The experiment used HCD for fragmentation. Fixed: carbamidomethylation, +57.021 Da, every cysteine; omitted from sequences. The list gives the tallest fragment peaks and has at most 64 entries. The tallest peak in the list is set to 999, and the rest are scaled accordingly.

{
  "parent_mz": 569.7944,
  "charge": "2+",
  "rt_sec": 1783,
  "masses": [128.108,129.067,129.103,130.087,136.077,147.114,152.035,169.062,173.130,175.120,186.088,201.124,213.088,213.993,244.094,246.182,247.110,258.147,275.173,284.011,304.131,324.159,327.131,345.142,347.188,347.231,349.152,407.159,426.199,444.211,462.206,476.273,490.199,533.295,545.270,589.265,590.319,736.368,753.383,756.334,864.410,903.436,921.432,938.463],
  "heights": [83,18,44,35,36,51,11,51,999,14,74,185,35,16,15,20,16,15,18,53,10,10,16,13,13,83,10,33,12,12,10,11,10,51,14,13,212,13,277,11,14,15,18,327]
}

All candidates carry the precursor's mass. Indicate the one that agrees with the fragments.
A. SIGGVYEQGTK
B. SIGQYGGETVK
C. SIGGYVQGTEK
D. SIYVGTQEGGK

Select B (SIGQYGGETVK). For the b and y ions, the match counts are 4 for A, 10 for B, 4 for C and 3 for D.

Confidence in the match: 0.99
Fragment assignments: 129.10 is y1-H2O; 130.09 is y1-NH3; 136.08 is immonium Y; 147.11 is y1; 173.13 is a2; 186.09 is internal GQ; 201.12 is b2; 244.09 is internal GGE; 246.18 is y2; 258.15 is b3; 345.14 is internal GGET; 347.23 is y3; 349.15 is internal GQY; 407.16 is internal YGGE; 476.27 is y4; 533.30 is y5; 589.27 is b6-NH3; 590.32 is y6; 753.38 is y7; 864.41 is y8-NH3; 921.43 is y9-NH3; 938.46 is y9